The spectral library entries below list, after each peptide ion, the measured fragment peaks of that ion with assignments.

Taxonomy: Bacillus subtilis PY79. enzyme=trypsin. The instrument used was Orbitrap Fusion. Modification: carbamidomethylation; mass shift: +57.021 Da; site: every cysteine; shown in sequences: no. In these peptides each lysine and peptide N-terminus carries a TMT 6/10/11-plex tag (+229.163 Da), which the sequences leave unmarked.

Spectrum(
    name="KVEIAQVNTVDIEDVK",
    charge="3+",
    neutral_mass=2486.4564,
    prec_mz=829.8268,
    ions=[(101.071, 19, "Q immonium"), (173.128, 17, "internal TV-28"), (176.160, 26), (178.235, 35), (201.124, 28, "internal TV"), (216.098, 18, "internal NT"), (230.170, 223, "cleaved tag"), (259.267, 664), (297.156, 15), (329.755, 25), (376.276, 239, "y1"), (442.323, 21), (475.345, 296, "y2"), (547.341, 49), (550.869, 37), (559.436, 16, "a1"), (561.242, 16), (564.866, 34), (570.383, 40), (587.428, 95, "b1"), (590.373, 146, "y3"), (591.890, 23), (657.419, 45), (662.365, 26), (671.422, 38), (686.499, 81, "b2"), (698.442, 97), (701.404, 25, "y4-18"), (719.416, 147, "y4"), (759.422, 38), (771.491, 19), (787.546, 115, "a3"), (815.542, 642, "b3"), (832.500, 132, "y5"), (846.454, 25), (859.596, 20), (900.633, 165, "a4"), (928.627, 389, "b4"), (947.527, 199, "y6"), (955.670, 19), (969.597, 42), (971.673, 97, "a5"), (978.560, 15), (999.663, 573, "b5"), (1016.691, 250), (1046.598, 74, "y7"), (1099.722, 356, "a6"), (1127.721, 1000, "b6"), (1147.644, 37, "y8"), (1198.797, 37, "a7"), (1209.765, 17, "b7-17"), (1226.793, 253, "b7"), (1244.667, 18, "y9-17"), (1261.687, 40, "y9"), (1295.815, 16), (1323.813, 48, "b8-17"), (1340.839, 222, "b8"), (1397.878, 72), (1406.850, 20), (1423.869, 86, "b9-18"), (1529.910, 20), (1621.931, 22), (1638.957, 51, "b11-17"), (1655.982, 54, "b11")]
)
Conf.: near certain, 99%

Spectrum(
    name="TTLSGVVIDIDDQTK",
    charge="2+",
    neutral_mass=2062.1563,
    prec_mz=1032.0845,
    ions=[(110.072, 59), (120.081, 35), (136.076, 19), (158.136, 11), (175.119, 22), (176.160, 56), (178.231, 69), (188.160, 45), (197.129, 14), (213.088, 12), (226.119, 16, "internal SGV-18"), (229.119, 10, "internal ID"), (230.171, 317, "cleaved tag"), (244.130, 12, "internal SGV"), (248.182, 36), (259.269, 1000), (287.193, 18), (303.224, 32, "a1"), (317.259, 15), (331.219, 78, "b1"), (376.277, 142, "y1"), (388.241, 30), (404.272, 24, "a2"), (414.257, 22, "b2-18"), (432.267, 94, "b2"), (433.261, 10), (433.299, 12), (473.330, 17), (477.325, 53, "y2"), (501.324, 12), (517.357, 41, "a3"), (527.341, 12, "b3-18"), (542.190, 15), (545.351, 66, "b3"), (560.200, 12), (587.373, 16, "y3-18"), (588.357, 41, "y3-17"), (604.389, 10, "a4"), (605.384, 84, "y3"), (632.383, 62, "b4"), (635.358, 10), (671.394, 25, "b5-18"), (682.402, 10), (689.406, 134, "b5"), (720.411, 77, "y4"), (754.388, 12), (760.479, 83, "a6"), (788.474, 145, "b6"), (835.440, 27, "y5"), (859.549, 11, "a7"), (886.526, 17), (887.541, 107, "b7"), (948.521, 51, "y6"), (1000.626, 30, "b8"), (1063.546, 32, "y7"), (1115.651, 79, "b9"), (1176.631, 37, "y8"), (1228.736, 10, "b10"), (1275.698, 27, "y9"), (1431.787, 10, "y11"), (1458.794, 15, "b12"), (2062.163, 75)]
)
Conf.: near certain, 99%

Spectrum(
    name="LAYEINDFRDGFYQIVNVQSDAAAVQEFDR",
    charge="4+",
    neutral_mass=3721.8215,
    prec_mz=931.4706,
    ions=[(101.071, 48, "Q immonium"), (110.072, 104), (120.081, 88, "F immonium"), (136.076, 112, "Y immonium"), (175.119, 122, "y1"), (178.234, 41), (214.119, 51, "internal AAA"), (228.135, 45), (230.171, 241, "cleaved tag"), (248.182, 56), (259.268, 513), (262.152, 97), (338.209, 109), (343.255, 80, "b1"), (376.277, 208), (409.246, 85), (414.293, 72, "b2"), (437.215, 38, "y3"), (447.314, 127), (477.325, 64), (489.362, 44), (560.399, 134), (577.274, 52), (577.357, 51, "b3"), (579.352, 42), (614.384, 50), (659.467, 105), (694.317, 57, "y5"), (706.400, 108, "b4"), (758.536, 37), (777.447, 55), (780.423, 38), (793.385, 69, "y6"), (805.386, 105), (835.924, 64, "b12^2"), (864.424, 107, "y7"), (904.460, 51), (917.459, 51, "b13^2"), (935.462, 101, "y8"), (981.486, 97, "b14^2"), (1006.498, 112, "y9"), (1008.532, 46), (1048.553, 125, "b7"), (1121.525, 50, "y10"), (1208.557, 133, "y11"), (1319.602, 42), (1337.619, 57), (1467.756, 50), (1523.773, 39, "b11"), (1643.850, 133), (1671.846, 303), (1806.908, 133), (1834.910, 363), (1850.932, 68), (1860.943, 42), (1934.971, 277), (1962.967, 1000), (2006.999, 63), (2048.058, 130), (2076.051, 361), (2121.073, 61), (2175.123, 182), (2220.148, 53), (2289.163, 237)]
)
Conf.: very likely, 90%